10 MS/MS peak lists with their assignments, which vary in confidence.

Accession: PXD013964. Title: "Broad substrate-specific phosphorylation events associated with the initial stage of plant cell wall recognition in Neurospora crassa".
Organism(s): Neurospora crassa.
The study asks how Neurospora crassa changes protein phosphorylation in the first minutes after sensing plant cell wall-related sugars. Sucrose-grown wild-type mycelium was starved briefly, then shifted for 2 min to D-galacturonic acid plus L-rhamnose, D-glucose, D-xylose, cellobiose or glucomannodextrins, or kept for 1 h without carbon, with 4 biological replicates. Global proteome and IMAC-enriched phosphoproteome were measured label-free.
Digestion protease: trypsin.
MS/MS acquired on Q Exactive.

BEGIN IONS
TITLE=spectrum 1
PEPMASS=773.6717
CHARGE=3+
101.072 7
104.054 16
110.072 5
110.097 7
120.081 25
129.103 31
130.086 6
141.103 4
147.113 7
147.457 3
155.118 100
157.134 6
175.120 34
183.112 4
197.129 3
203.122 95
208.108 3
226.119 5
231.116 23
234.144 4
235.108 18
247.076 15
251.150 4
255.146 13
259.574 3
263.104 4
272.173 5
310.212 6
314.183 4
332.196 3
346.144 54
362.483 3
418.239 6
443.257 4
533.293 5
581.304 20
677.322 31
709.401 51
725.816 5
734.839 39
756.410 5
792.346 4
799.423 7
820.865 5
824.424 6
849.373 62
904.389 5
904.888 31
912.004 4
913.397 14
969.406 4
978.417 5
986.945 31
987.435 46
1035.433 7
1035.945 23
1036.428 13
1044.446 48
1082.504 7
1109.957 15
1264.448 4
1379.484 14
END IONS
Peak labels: a2 at 203.122, y15(2+) at 849.373, b3 at 346.144, y6 at 709.401, y18(2+) at 1044.446, y12(2+) at 734.839, y1 at 175.120, y11(2+) at 677.322, y17(2+) at 986.945, y16-NH3(2+) at 904.888, imm(F) at 120.081, y18-NH3(2+) at 1035.945, b2 at 231.116, y5 at 581.304, int DF-CO at 235.108, imm(M) at 104.054, int MD at 247.076, y19(2+) at 1109.957, y16(2+) at 913.397, y18-H2O(2+) at 1035.433, y9 at 1082.504, imm(Q) at 101.072, y4 at 418.239, y7 at 824.424, y14(2+) at 820.865, y16-H2O(2+) at 904.389, y17-NH3(2+) at 978.417, y3-NH3 at 314.183, int DF at 263.104, y13(2+) at 792.346
Rank 1: VMDFQGGDDRDEEDKYSGVR picked at isotope +1 (prob. 0.99)
Elemental formula: C95H144N28O38S | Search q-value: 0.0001 | Source protein: LsmAD domain-containing protein (NCU05400, Q1K8R9) | Observed mass: 2317.993 Da (M+1 peak)

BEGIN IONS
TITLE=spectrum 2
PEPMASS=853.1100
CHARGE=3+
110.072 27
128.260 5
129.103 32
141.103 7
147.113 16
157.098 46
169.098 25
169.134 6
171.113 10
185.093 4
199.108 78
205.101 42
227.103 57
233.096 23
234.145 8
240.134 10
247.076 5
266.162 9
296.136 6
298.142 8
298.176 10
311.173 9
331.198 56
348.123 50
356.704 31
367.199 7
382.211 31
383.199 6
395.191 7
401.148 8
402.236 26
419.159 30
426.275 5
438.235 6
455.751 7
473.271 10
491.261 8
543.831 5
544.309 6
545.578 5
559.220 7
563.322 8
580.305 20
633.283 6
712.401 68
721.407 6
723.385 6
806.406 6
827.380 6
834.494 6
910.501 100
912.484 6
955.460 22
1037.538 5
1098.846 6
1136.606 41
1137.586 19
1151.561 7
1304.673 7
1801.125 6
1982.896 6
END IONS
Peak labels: y10 at 910.501, int TP at 199.108, y8 at 712.401, int PE at 227.103, y3 at 331.198, b3 at 348.123, y3-H2O(2+) at 157.098, a2 at 205.101, y12 at 1136.606, y1-H2O at 129.103, int PAAAA at 382.211, y8(2+) at 356.704, b4 at 419.159, imm(H) at 110.072, y4 at 402.236, int PA at 169.098, b2 at 233.096, b9 at 955.460, y1 at 147.113, y5 at 473.271, int PAA at 240.134, int TP-CO at 171.113, int PVT at 298.176, int PAAA at 311.173, int HK at 266.162, int APE at 298.142, int PVTPAP at 563.322, b4-H2O at 401.148, y2 at 234.145, y14 at 1304.673, int TPAP at 367.199, int PA-CO at 141.103, int PAPE at 395.191, y10(2+) at 455.751, int PTPAA at 438.235, y6 at 544.309, int SAH at 296.136, b8 at 827.380, int KPVT at 426.275, int MD at 247.076, int PS at 185.093
Rank 1: TMDALSAHKPVTPAPEPTPAAAAPSK picked at isotope +1 (prob. 0.99)
Elemental formula: C112H182N30O36S | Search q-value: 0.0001 | Source protein: Holocytochrome-c synthase (cyt-2, P14187) | Observed mass: 2556.308 Da (M+1 peak)

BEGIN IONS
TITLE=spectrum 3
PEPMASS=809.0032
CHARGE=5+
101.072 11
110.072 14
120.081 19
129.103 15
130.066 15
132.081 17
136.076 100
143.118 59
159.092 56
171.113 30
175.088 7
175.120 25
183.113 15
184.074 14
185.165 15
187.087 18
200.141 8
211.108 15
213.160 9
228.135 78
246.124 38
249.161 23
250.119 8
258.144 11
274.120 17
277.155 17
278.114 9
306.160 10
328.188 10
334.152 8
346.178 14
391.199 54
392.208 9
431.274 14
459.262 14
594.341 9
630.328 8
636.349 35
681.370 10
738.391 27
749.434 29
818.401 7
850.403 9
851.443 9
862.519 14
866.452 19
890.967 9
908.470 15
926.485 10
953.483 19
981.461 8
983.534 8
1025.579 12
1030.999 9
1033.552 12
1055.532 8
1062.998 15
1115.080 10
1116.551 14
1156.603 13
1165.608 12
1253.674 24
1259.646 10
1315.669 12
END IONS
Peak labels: imm(Y) at 136.076, a2 at 143.118, imm(W) at 159.092, int GYGL at 391.199, int SW-CO at 246.124, b2 at 171.113, y7 at 738.391, y1 at 175.120, b12 at 1253.674, y10 at 953.483, y9 at 866.452, int SW at 274.120, int LV-CO at 185.165, b18(2+) at 908.470, y19(2+) at 1062.998, imm(H) at 110.072, y11 at 1116.551, y4 at 431.274, b3 at 258.144, y6 at 681.370, int LV at 213.160, int GYG at 278.114, y19-CH4SO(2+) at 1030.999, y16(2+) at 850.403, y5 at 594.341, y18(2+) at 981.461, y16-CH4SO(2+) at 818.401
Rank 1: GLSWGGSLIRPEATGYGLVYYVGHM(ox)LEYSGAGSYAGKR picked at isotope +2 (prob. 0.90)
Elemental formula: C183H272N48O54S | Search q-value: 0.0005 | Source protein: NADP-specific glutamate dehydrogenase (gdh, P00369) | Observed mass: 4039.980 Da (M+2 peak)

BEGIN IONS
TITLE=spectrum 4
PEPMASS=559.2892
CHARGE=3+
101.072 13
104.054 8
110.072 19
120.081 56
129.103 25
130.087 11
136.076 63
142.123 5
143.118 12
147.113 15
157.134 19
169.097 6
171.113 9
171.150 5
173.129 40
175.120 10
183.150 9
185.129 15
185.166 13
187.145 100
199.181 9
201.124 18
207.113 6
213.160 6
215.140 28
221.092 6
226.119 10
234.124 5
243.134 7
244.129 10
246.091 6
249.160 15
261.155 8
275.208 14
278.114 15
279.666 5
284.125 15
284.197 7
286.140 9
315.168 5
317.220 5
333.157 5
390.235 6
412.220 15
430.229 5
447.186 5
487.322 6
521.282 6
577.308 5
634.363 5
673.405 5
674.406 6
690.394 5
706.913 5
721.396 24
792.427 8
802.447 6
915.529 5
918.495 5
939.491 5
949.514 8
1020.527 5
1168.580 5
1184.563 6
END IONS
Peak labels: a2 at 187.145, imm(Y) at 136.076, imm(F) at 120.081, b2 at 215.140, y1-H2O at 129.103, y6 at 721.396, int PAD at 284.125, y1 at 147.113, int PADK at 412.220, int YGG at 278.114, y2 at 275.208, y1-NH3 at 130.087, int DK at 244.129, y7 at 792.427, imm(M) at 104.054, int YG at 221.092, int PA at 169.097, int GGM at 246.091, y3 at 390.235, y8 at 939.491, int ADK at 315.168, y5(2+) at 279.666, int YPAD at 447.186
Rank 1: TLLYGGMFAYPADKK picked at isotope +1 (prob. 0.99)
Elemental formula: C79H119N17O21S | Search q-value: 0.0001 | Source protein: Fructose-1,6-bisphosphatase (fbp-1, Q7S6N8) | Observed mass: 1674.846 Da (M+1 peak)

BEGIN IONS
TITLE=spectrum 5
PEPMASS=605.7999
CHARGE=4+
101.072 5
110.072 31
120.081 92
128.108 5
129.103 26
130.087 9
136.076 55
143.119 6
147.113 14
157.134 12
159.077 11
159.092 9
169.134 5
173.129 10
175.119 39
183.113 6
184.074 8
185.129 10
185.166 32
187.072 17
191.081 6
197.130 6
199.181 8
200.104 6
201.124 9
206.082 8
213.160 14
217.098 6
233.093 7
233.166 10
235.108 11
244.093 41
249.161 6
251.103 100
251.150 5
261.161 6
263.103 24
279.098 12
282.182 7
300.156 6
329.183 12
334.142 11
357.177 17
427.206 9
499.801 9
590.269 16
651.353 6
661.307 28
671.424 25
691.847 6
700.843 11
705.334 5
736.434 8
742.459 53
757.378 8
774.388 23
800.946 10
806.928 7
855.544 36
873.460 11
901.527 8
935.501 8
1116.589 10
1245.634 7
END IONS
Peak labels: a2 at 251.103, imm(F) at 120.081, imm(Y) at 136.076, y1 at 175.119, int VL-CO at 185.166, imm(H) at 110.072, y5 at 661.307, int FD at 263.103, y6 at 774.388, int DA at 187.072, y4 at 590.269, int VL at 213.160, b2 at 279.098, int AL-CO at 157.134, int AY at 235.108, int DA-CO at 159.077, y7 at 873.460, int FDA at 334.142, y10 at 1116.589, int AL at 185.129, y3 at 427.206, y11 at 1245.634, int DAL at 300.156, y12(2+) at 691.847, int AQ at 200.104, imm(Q) at 101.072, int LH at 251.150
Rank 1: DYFDALAQLHESGVVLAYHDR picked at isotope +1 (prob. 0.98)
Elemental formula: C109H159N29O34 | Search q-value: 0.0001 | Source protein: Phosphoribosylformylglycinamidine synthase (NCU08685, Q7S8V0) | Observed mass: 2419.170 Da (M+1 peak)

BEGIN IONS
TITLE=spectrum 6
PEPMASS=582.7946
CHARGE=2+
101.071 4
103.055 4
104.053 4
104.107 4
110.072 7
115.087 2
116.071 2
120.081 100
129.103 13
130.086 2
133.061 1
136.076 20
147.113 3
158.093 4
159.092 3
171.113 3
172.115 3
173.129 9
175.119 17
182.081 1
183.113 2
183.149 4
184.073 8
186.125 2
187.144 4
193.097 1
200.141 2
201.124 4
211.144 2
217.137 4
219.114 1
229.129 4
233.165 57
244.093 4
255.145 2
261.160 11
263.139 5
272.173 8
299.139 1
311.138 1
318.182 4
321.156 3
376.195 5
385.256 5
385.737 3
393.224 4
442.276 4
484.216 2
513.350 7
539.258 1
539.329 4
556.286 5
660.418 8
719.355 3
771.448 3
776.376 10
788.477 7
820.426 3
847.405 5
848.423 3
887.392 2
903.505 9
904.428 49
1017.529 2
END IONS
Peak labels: imm(F) at 120.081, a2 at 233.165, y8 at 904.428, imm(Y) at 136.076, y1 at 175.119, b2 at 261.160, y6 at 776.376, y4 at 556.286, y3-NH3 at 376.195, y7 at 847.405, b3 at 318.182, y3 at 393.224, y2-NH3 at 229.129, y1-NH3 at 158.093, y5 at 719.355, int IG at 171.113, y9 at 1017.529, y8-NH3 at 887.392, int FA at 219.114, int YF at 311.138, y4-NH3 at 539.258
Rank 1: FIGAGYYFAR (prob. 0.99)
Elemental formula: C58H77N13O13 | Error: -1.5 ppm | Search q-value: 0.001 | Source protein: Uncharacterized protein (NCU02016, Q7SFL6) | Observed mass: 1163.575 Da

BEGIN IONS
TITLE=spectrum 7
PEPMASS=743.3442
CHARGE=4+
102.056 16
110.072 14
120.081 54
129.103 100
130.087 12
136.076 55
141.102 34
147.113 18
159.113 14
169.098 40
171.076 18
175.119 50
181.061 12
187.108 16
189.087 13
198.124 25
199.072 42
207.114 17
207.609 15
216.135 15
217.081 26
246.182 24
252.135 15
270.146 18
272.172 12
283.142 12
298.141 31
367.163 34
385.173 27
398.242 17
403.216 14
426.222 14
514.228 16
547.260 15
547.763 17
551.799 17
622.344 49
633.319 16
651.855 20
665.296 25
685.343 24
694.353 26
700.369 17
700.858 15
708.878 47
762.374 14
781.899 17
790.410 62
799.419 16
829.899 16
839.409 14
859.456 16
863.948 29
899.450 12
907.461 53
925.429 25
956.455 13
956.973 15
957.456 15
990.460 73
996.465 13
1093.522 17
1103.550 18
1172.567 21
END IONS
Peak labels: y1-H2O at 129.103, imm(Y) at 136.076, imm(F) at 120.081, b2-H2O at 198.124, y8 at 925.429, y2 at 246.182, y1 at 147.113, int TPA at 270.146, y10 at 1093.522, y10(2+) 13C at 547.763, y6 at 633.319, imm(E) at 102.056, b2 at 216.135, y10(2+) at 547.260, int TPA-H2O at 252.135, y7 at 762.374, y9 at 996.465, y1-NH3 at 130.087
Rank 1: KSFDAS(ph)AANVRPFSESTPAYENASDVK picked at isotope +2 (prob. 0.50) or KS(ph)FDASAANVRPFSESTPAYENASDVK picked at isotope +2 (prob. 0.10) or KSFDASAANVRPFSEST(ph)PAYENASDVK picked at isotope +2 (prob. 0.10) or KSFDASAANVRPFSES(ph)TPAYENASDVK picked at isotope +2 (prob. 0.05) or other (prob. 0.25)
Observed mass: 2969.348 Da (M+2 peak)

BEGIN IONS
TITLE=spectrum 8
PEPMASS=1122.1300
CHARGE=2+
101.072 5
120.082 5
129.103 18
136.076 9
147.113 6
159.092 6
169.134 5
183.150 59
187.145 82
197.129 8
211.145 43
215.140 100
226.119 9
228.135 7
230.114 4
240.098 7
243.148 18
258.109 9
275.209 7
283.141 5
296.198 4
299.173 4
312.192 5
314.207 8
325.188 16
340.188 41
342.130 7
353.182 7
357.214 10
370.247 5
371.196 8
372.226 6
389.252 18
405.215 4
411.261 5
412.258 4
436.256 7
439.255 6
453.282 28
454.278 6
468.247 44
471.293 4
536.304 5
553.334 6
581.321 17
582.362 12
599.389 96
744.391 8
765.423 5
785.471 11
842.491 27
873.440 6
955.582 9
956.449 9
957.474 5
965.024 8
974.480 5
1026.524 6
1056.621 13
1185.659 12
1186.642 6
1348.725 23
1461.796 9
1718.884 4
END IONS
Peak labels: b2 at 215.140, y5 at 599.389, a2 at 187.145, int PI-CO at 183.150, int PIEQ at 468.247, int PI at 211.145, int PIE at 340.188, int PLNK at 453.282, y7 at 842.491, y11 at 1348.725, y3 at 389.252, y1-H2O at 129.103, int NK at 243.148, int PLN at 325.188, y9 at 1056.621, y5-NH3 at 582.362, y10 at 1185.659, y6 at 785.471, imm(Y) at 136.076, y12 at 1461.796, int EQ at 258.109, y8 at 955.582, int IEQ at 371.196, int PIEQLY at 744.391, b2-H2O at 197.129, y16(2+) at 965.024, b3 at 314.207, int IEQ-H2O at 353.182, y2 at 275.209, int EQ-H2O at 240.098, int LN at 228.135, b10 at 1186.642, imm(W) at 159.092, y3-NH3 at 372.226, y1 at 147.113, int VPIE at 439.255, imm(Q) at 101.072, b4 at 411.261, int EQ-CO at 230.114, b3-H2O at 296.198, int QLY at 405.215
Rank 1: TLVPIEQLYETIGWPLNKK picked at isotope +1 (prob. 0.99)
Elemental formula: C106H168N24O29 | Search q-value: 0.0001 | Source protein: Eukaryotic translation initiation factor 2 subunit alpha (NCU08277, Q7S8J0) | Observed mass: 2242.245 Da (M+1 peak)

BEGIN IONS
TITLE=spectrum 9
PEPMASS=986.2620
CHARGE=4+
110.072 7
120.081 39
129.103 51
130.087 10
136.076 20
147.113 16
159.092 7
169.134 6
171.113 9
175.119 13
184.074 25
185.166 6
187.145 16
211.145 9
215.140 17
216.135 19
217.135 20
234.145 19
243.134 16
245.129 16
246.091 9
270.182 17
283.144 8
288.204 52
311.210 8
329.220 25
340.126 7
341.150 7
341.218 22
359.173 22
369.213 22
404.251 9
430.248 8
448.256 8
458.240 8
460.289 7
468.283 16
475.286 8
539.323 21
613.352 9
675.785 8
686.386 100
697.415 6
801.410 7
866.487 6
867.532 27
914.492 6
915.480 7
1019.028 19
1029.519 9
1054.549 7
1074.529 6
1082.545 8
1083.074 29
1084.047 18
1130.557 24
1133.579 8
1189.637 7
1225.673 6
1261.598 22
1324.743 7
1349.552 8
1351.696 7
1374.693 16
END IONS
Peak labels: y6 at 686.386, y1-H2O at 129.103, imm(F) at 120.081, b9 at 867.532, b3 at 329.220, y10 at 1130.557, int IPTG at 369.213, y11 at 1261.598, int PFGG at 359.173, int GIVA at 341.218, b2 at 216.135, int GIV at 270.182, int PTGIV at 468.283, y1 at 147.113, y12 at 1374.693, y1-NH3 at 130.087, b13(2+) at 613.352, y9 at 1029.519, b3-H2O at 311.210, int PFGGV at 458.240, y7 at 801.410, b14 at 1324.743, y4 at 460.289, y8 at 914.492, b13 at 1225.673, b7 at 697.415
Rank 1: SKIPTGIVAPFGGVIENNADETLEILMTDLDPENAKK picked at isotope +2 (prob. 0.60) or SKIPTGIVAPFGGVIEN(deam)NADETLEILMTDLDPENAKK picked at isotope +1 (prob. 0.15) or SKIPTGIVAPFGGVIENN(deam)ADETLEILMTDLDPENAKK picked at isotope +1 (prob. 0.15)
Source protein: adenosylmethionine decarboxylase (spe-2, Q1K889) | Observed mass: 3941.019 Da (M+2 peak)

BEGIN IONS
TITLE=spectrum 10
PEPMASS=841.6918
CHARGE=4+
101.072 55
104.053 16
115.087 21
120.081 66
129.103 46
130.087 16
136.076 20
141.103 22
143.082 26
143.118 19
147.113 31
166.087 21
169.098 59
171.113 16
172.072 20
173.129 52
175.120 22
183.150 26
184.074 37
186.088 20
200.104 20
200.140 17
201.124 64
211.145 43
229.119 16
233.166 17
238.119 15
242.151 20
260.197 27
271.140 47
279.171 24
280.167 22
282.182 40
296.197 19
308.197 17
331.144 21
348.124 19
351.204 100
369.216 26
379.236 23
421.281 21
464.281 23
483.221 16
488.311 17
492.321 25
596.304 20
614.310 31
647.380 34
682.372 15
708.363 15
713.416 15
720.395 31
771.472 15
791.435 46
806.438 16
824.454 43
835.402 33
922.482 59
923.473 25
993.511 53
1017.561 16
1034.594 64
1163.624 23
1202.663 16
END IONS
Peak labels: imm(F) at 120.081, y8 at 922.482, imm(Q) at 101.072, y9 at 993.511, b3 at 271.140, y7 at 791.435, y1-H2O at 129.103, y1 at 147.113, y6 at 720.395, y2 at 260.197, b2 at 143.082, y11 at 1163.624, a2 at 115.087, int IGC(cam) at 331.144, int GAG at 186.088, int AGL at 242.151, int TMD at 348.124, y4 at 488.311, imm(M) at 104.053, y1-NH3 at 130.087
Rank 1: AAQAGLNFIKLDGDIGC(cam)LVNGAGLAMATMDIIK picked at isotope +2 (prob. 0.50) or AAQAGLN(deam)FIKLDGDIGC(cam)LVNGAGLAMATMDIIK picked at isotope +1 (prob. 0.25) or AAQAGLNFIKLDGDIGC(cam)LVN(deam)GAGLAMATMDIIK picked at isotope +1 (prob. 0.15)
Source protein: Succinate--CoA ligase [ADP-forming] subunit beta, mitochondrial (tca-9, Q9P567) | Observed mass: 3362.738 Da (M+2 peak)